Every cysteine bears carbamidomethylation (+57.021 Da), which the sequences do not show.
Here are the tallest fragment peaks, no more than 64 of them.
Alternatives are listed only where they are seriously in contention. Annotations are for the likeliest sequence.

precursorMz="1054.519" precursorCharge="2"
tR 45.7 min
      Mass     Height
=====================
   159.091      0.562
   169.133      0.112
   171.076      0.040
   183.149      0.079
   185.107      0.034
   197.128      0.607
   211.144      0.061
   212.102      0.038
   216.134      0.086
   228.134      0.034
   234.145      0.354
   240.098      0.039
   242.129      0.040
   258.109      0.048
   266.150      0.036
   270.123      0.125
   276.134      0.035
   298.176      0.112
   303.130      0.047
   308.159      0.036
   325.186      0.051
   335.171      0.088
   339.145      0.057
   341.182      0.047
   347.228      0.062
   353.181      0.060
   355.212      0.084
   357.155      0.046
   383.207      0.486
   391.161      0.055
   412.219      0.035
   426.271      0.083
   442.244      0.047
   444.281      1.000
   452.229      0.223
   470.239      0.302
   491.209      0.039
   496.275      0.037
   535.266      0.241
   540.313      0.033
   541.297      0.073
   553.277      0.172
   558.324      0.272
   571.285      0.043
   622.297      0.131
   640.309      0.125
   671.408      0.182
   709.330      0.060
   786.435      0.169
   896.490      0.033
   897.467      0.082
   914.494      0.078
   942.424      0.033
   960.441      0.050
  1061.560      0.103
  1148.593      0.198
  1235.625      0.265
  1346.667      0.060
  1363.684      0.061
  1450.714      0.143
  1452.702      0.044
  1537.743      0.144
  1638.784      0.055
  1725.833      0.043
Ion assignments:
imm(W): 159.091
a2: 169.133
int PL-CO: 183.149
b2: 197.128
int PL: 211.144
int NP: 212.102
y2-H2O: 216.134
int LN: 228.134
y2: 234.145
int FQ: 276.134
int PLS: 298.176
int SSQ: 303.130
int LNP: 325.186
y3: 347.228
a3: 355.212
b3: 383.207
int FQD: 391.161
int NPLS: 412.219
y4-H2O: 426.271
a4: 442.244
y4: 444.281
b4-H2O: 452.229
b4: 470.239
y5-H2O: 540.313
y5-NH3: 541.297
b5-H2O: 553.277
y5: 558.324
b5: 571.285
b6-H2O: 640.309
y6: 671.408
y7: 786.435
y8-H2O: 896.490
y8-NH3: 897.467
y8: 914.494
b9-H2O: 942.424
b9: 960.441
y9: 1061.560
y10: 1148.593
y11: 1235.625
y12-NH3: 1346.667
y12: 1363.684
y13: 1450.714
y14: 1537.743
y15: 1638.784
y16: 1725.833
Putative peptide: [+26.0157]-IGWSTSSQSSFQDLNPLSK
Estimated confidence: 85%
Close rivals: none in contention
Modifications: an acetaldehyde adduct on the N-terminus
Calculated monoisotopic mass: 2107.0222 Da
Share of listed intensity explained: 85%
Bond coverage: 16 of 18
Protein's organism: Flavobacterium johnsoniae
Measured neutral mass: 2107.023 Da
Residues the ladder does not order: I1-G2, S18-K19

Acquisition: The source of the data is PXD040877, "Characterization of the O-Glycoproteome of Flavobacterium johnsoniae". Species sampled: Flavobacterium johnsoniae UW101. Conditions of this sample: strain: UW101; extract: SDS-PAGE gel bands, trypsin digest. The proteins had been digested by trypsin. Which instrument? Orbitrap Fusion Lumos.